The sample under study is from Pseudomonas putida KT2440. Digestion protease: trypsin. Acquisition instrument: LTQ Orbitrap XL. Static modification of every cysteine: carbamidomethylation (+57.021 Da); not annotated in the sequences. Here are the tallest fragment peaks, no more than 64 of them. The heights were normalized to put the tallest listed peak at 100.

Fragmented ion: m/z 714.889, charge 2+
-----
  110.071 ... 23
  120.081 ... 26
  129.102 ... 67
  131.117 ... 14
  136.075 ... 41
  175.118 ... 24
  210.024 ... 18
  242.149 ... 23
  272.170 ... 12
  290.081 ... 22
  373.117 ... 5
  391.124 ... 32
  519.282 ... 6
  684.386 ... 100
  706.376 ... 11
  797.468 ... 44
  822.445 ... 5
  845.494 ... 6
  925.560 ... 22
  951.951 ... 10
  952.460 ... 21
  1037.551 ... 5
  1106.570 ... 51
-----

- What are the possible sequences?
  CETLKLPLMAPR
Confidence: near certain

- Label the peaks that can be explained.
  175.118 = y1, 272.170 = y2, 684.386 = y6, 797.468 = y7, 925.560 = y8, 290.081 = b2, 391.124 = b3, 373.117 = b3-H2O, 706.376 = prec-NH3(2+)